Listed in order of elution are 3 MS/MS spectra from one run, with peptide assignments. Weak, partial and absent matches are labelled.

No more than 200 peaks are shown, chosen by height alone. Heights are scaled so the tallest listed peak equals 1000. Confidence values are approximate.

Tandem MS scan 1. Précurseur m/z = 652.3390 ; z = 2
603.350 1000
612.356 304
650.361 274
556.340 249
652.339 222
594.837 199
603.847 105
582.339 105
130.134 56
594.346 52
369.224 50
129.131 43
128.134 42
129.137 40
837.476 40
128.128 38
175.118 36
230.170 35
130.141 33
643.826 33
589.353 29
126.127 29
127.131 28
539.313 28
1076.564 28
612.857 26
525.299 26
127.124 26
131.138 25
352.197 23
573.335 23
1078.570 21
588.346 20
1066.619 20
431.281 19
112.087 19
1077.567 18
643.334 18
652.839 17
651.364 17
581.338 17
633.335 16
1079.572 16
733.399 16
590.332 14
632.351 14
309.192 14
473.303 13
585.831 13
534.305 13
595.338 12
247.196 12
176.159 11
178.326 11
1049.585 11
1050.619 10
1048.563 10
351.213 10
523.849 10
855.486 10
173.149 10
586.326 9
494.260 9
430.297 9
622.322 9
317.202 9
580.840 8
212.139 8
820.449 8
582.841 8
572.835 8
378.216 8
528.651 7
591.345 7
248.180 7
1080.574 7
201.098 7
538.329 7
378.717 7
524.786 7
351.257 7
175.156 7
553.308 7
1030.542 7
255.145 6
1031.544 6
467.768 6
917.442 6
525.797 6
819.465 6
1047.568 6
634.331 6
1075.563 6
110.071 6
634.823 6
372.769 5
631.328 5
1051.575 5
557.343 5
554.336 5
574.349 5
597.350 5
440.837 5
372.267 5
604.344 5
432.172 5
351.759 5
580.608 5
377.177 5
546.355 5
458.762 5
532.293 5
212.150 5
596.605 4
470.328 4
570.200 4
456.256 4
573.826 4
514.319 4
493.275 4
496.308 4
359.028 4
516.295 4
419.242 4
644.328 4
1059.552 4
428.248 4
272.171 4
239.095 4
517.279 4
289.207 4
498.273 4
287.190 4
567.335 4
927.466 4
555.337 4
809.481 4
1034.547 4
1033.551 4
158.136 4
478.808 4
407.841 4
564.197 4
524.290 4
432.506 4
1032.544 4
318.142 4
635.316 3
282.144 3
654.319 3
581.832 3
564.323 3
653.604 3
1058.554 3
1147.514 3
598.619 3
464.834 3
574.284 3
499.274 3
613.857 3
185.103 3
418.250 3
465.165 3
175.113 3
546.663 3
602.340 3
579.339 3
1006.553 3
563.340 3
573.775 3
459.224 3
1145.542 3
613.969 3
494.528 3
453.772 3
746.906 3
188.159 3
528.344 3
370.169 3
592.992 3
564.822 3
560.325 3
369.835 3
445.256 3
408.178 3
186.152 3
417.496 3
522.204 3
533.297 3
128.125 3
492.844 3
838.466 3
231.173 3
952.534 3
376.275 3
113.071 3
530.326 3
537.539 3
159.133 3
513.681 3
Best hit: (tmt)-SRT(ph)PPSPPR - high
Formula: C50[13C]4H92N16[15N]O18P
Mass error: -1.1 ppm
Bond coverage: 8 of 8
Observed mass: 1302.663 Da
Stretches of unproven order: none
Fragment annotation: 112.087 = imm. R-NH3 | 126.127 = tag reporter | 127.124 = tag reporter | 127.131 = tag reporter | 128.125 = tag reporter | 128.128 = tag reporter | 128.134 = tag reporter | 129.131 = tag reporter | 129.137 = tag reporter | 130.134 = tag reporter | 130.141 = tag reporter | 131.138 = tag reporter | 175.118 = y1+ | 230.170 = whole tag | 231.173 = whole tag 13C | 255.145 = y2-NH3+ | 272.171 = y2+ | 282.144 = int PPS | 289.207 = a1+ | 317.202 = b1+ | 351.213 = y3-H2O+ | 352.197 = y3-NH3+ | 369.224 = y3+ | 419.242 = b6-H3PO4++ | 445.256 = y8-H3PO4++ | 456.256 = y4+ | 459.224 = b6-H2O++ | 467.768 = b7-H3PO4++ | 473.303 = b2+ | 516.295 = b8-H3PO4++ | 553.308 = y5+ | 556.340 = b3-H3PO4+ | 557.343 = b3-H3PO4+ 13C | 603.350 = precursor-H3PO4++ | 603.847 = precursor-H3PO4++ 13C | 604.344 = precursor-H3PO4++ 13C2 | 632.351 = y6-H2O+ | 633.335 = y6-NH3+ | 643.334 = precursor-H2O++ | 643.826 = precursor-NH3++ | 644.328 = precursor-NH3++ 13C | 650.361 = y6+ | 651.364 = y6+ 13C | 652.339 = precursor++ | 652.839 = precursor++ 13C | 654.319 = b3+ | 733.399 = y7-H3PO4+ | 837.476 = b6-H3PO4+ | 917.442 = b6-H2O+

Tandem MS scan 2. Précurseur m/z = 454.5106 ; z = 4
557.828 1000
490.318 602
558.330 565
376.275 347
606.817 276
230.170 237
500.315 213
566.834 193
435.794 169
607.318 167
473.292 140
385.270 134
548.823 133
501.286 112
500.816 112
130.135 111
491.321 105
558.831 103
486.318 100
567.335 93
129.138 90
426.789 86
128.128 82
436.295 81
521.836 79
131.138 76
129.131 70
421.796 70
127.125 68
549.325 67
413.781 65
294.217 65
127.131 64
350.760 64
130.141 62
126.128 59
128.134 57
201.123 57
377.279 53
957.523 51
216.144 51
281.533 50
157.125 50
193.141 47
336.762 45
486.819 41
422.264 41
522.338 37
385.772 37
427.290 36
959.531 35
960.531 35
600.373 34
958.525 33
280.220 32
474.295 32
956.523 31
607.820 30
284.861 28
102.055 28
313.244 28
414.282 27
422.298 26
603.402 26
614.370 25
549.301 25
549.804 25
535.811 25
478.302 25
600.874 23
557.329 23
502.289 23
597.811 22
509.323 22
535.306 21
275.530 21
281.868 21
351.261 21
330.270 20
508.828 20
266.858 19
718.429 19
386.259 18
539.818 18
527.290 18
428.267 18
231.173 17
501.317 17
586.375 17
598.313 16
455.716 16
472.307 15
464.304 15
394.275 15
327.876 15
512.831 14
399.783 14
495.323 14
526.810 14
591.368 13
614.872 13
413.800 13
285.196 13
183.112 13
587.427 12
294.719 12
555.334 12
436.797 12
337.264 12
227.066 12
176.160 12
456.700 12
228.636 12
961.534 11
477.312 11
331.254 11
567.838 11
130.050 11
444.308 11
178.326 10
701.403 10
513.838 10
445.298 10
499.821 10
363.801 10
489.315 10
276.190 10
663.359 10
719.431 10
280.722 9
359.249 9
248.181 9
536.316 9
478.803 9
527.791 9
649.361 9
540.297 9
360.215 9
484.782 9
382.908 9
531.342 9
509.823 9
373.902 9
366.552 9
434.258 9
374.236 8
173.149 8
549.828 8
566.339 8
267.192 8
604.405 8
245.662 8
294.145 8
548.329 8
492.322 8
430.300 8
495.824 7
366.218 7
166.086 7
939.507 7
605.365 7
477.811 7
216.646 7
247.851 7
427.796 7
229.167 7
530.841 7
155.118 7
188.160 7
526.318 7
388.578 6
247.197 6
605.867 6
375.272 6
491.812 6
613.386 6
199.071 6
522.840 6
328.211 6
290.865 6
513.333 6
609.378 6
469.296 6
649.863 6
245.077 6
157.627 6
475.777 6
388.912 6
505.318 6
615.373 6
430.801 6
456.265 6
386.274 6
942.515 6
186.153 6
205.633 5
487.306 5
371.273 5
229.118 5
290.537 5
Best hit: (tmt)-K(tmt)IS(ph)TEDINK(tmt) - medium; else (tmt)-K(tmt)IST(ph)EDINK(tmt) - very low
Observed mass: 1814.013 Da
Fragment annotation, assuming the first: 102.055 = imm. E | 126.128 = tag reporter | 127.125 = tag reporter | 127.131 = tag reporter | 128.128 = tag reporter | 128.134 = tag reporter | 129.131 = tag reporter | 129.138 = tag reporter | 130.135 = tag reporter | 130.141 = tag reporter | 131.138 = tag reporter | 201.123 = int DI-CO | 227.066 = int ED-H2O | 229.118 = int DI | 230.170 = whole tag | 231.173 = whole tag 13C | 245.077 = int ED | 245.662 = y2++ | 294.217 = b1++ | 294.719 = b1++ 13C | 350.760 = b2++ | 351.261 = b2++ 13C | 359.249 = y1-NH3+ | 376.275 = y1+ | 377.279 = y1+ 13C | 385.270 = b3-H3PO4++ | 385.772 = b3-H3PO4++ 13C | 386.274 = b3-H3PO4++ 13C2 | 434.258 = b3++ | 435.794 = b4-H3PO4++ | 436.295 = b4-H3PO4++ 13C | 436.797 = b4-H3PO4++ 13C2 | 472.307 = y2-H2O+ | 473.292 = y2-NH3+ | 474.295 = y2-NH3+ 13C | 475.777 = b4-H2O++ | 484.782 = b4++ | 490.318 = y2+ | 491.321 = y2+ 13C | 492.322 = y2+ 13C2 | 500.315 = b5-H3PO4++ | 500.816 = b5-H3PO4++ 13C | 501.317 = b5-H3PO4++ 13C2 | 540.297 = b5-H2O++ | 549.301 = b5++ | 549.804 = b5++ 13C | 557.828 = b6-H3PO4++ | 558.330 = b6-H3PO4++ 13C | 558.831 = b6-H3PO4++ 13C2 | 586.375 = y3-NH3+ | 587.427 = b1+ | 597.811 = b6-H2O++ | 598.313 = b6-H2O++ 13C | 603.402 = y3+ | 604.405 = y3+ 13C | 606.817 = b6++ | 607.318 = b6++ 13C | 607.820 = b6++ 13C2 | 614.370 = b7-H3PO4++ | 614.872 = b7-H3PO4++ 13C | 615.373 = b7-H3PO4++ 13C2 | 663.359 = b7++ | 701.403 = y4-NH3+ | 718.429 = y4+ | 719.431 = y4+ 13C

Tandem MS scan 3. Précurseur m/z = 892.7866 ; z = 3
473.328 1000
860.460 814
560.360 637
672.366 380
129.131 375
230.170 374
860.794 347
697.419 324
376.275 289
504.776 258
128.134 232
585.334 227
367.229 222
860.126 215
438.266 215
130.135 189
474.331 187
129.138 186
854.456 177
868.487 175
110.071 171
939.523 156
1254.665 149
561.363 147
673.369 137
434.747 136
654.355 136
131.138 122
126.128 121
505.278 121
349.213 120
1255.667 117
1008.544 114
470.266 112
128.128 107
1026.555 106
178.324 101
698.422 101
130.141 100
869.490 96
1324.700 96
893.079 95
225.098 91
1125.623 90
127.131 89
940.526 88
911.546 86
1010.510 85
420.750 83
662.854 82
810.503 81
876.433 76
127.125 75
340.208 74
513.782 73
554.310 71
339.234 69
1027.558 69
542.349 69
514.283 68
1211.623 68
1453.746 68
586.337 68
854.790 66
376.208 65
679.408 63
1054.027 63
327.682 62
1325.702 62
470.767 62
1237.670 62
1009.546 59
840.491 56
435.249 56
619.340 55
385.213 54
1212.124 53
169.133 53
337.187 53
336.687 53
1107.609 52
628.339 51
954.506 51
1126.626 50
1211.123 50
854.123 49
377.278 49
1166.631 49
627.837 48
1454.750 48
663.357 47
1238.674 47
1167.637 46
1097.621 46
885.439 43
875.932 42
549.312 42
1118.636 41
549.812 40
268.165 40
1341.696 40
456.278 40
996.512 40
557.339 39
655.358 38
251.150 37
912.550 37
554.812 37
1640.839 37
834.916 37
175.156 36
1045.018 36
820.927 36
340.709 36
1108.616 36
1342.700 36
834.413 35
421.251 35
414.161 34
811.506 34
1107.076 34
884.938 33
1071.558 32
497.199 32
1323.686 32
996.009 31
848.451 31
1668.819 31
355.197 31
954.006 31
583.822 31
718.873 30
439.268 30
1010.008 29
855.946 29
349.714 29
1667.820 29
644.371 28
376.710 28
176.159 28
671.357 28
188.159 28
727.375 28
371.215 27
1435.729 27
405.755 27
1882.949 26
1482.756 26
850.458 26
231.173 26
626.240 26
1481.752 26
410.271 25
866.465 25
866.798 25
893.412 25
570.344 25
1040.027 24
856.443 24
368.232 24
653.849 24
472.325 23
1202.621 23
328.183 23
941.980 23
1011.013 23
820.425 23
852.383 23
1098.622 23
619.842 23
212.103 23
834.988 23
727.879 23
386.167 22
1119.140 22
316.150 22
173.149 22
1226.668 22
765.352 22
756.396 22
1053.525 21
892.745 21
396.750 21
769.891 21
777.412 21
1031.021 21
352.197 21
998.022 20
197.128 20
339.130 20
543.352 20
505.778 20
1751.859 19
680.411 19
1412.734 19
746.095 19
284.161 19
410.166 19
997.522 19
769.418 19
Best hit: (tmt)-HAFSPVASVESAS(ph)GETLHSPK(tmt) - high
Formula: C109[13C]8H185N28[15N]2O39P
Mass error: +0.7 ppm
Bond coverage: 19 of 20
Observed mass: 2675.338 Da
Stretches of unproven order: G14-E15
Fragment annotation: 110.071 = imm. H | 126.128 = tag reporter | 127.125 = tag reporter | 127.131 = tag reporter | 128.128 = tag reporter | 128.134 = tag reporter | 129.131 = tag reporter | 129.138 = tag reporter | 130.135 = tag reporter | 130.141 = tag reporter | 131.138 = tag reporter | 169.133 = int PV-CO | 197.128 = int PV | 225.098 = int HS | 230.170 = whole tag | 231.173 = whole tag 13C | 251.150 = int LH | 268.165 = int PVA | 284.161 = int SPV | 316.150 = int SVE | 327.682 = b4-H2O++ | 328.183 = b4-H2O++ 13C | 336.687 = b4++ | 339.234 = a1+ | 340.208 = y4-H2O++ | 340.709 = y4-H2O++ 13C | 349.213 = y4++ | 349.714 = y4++ 13C | 352.197 = int TLH | 355.197 = int SPVA | 367.229 = b1+ | 368.232 = b1+ 13C | 376.208 = b5-H2O++ | 376.275 = y1+ | 376.710 = b5-H2O++ 13C | 377.278 = y1+ 13C | 385.213 = b5++ | 396.750 = y5-H2O++ | 405.755 = y5++ | 410.271 = a2+ | 434.747 = b6++ | 435.249 = b6++ 13C | 438.266 = b2+ | 439.268 = b2+ 13C | 456.278 = y6++ | 470.266 = b7++ | 470.767 = b7++ 13C | 473.328 = y2+ | 474.331 = y2+ 13C | 504.776 = b8-H2O++ | 505.278 = b8-H2O++ 13C | 505.778 = b8-H2O++ 13C2 | 513.782 = b8++ | 514.283 = b8++ 13C | 542.349 = y3-H2O+ | 543.352 = y3-H2O+ 13C | 549.312 = y8++ | 549.812 = y8++ 13C | 554.310 = b9-H2O++ | 554.812 = b9-H2O++ 13C | 557.339 = a3+ | 560.360 = y3+ | 561.363 = y3+ 13C | 583.822 = y9-H3PO4++ | 585.334 = b3+ | 586.337 = b3+ 13C | 619.340 = y10-H3PO4++ | 619.842 = y10-H3PO4++ 13C | 627.837 = b10++ | 628.339 = b10++ 13C | 644.371 = a4+ | 654.355 = b4-H2O+ | 655.358 = b4-H2O+ 13C | 662.854 = y11-H3PO4++ | 663.357 = y11-H3PO4++ 13C | 671.357 = b11++ | 672.366 = b4+ | 673.369 = b4+ 13C | 679.408 = y4-H2O+ | 680.411 = y4-H2O+ 13C | 697.419 = y4+ | 698.422 = y4+ 13C | 727.375 = y12-H3PO4++ | 727.879 = y12-H3PO4++ 13C | 769.418 = b5+ | 769.891 = b14-H3PO4++ | 810.503 = y5+ | 811.506 = y5+ 13C | 820.425 = y14-H3PO4++ | 820.927 = y14-H3PO4++ 13C | 834.413 = b15-H3PO4++ | 834.916 = b15-H3PO4++ 13C | 840.491 = a6+ | 855.946 = y15-H3PO4++ | 856.443 = y15-H3PO4++ 13C | 860.126 = precursor-H3PO4+++ | 868.487 = b6+ | 869.490 = b6+ 13C | 884.938 = b16-H3PO4++ | 885.439 = b16-H3PO4++ 13C | 911.546 = y6+ | 912.550 = y6+ 13C | 939.523 = b7+ | 940.526 = b7+ 13C | 954.006 = y17-H3PO4++ | 954.506 = y17-H3PO4++ 13C | 1008.544 = b8-H2O+ | 1009.546 = b8-H2O+ 13C | 1010.008 = b18-H3PO4++ | 1026.555 = b8+ | 1027.558 = b8+ 13C | 1053.525 = b19-H3PO4++ | 1097.621 = y8+ | 1098.622 = y8+ 13C | 1107.609 = b9-H2O+ | 1108.616 = b9-H2O+ 13C | 1125.623 = b9+ | 1126.626 = b9+ 13C | 1166.631 = y9-H3PO4+ | 1167.637 = y9-H3PO4+ 13C | 1226.668 = a10+ | 1237.670 = y10-H3PO4+ | 1238.674 = y10-H3PO4+ 13C | 1254.665 = b10+ | 1255.667 = b10+ 13C | 1323.686 = b11-H2O+ | 1324.700 = y11-H3PO4+ | 1325.702 = y11-H3PO4+ 13C | 1341.696 = b11+ | 1342.700 = b11+ 13C | 1412.734 = b12+ | 1453.746 = y12-H3PO4+ | 1454.750 = y12-H3PO4+ 13C | 1481.752 = b13-H3PO4+ | 1482.756 = b13-H3PO4+ 13C | 1667.820 = b15-H3PO4+ | 1668.819 = b15-H3PO4+ 13C

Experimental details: Material from Mus musculus was analysed. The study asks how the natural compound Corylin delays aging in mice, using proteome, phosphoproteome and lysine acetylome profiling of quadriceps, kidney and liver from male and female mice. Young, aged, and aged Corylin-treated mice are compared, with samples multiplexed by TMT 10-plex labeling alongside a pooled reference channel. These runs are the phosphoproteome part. Experimental condition: strain: C57BL/6J; material: quadriceps muscle; extract: TiO2 phosphopeptide enrichment (acetyl-lysine flow-through); sex: female; mixed groups: young, aged, aged + Corylin, pooled reference. Digest: trypsin. Spectra from Orbitrap Fusion Lumos.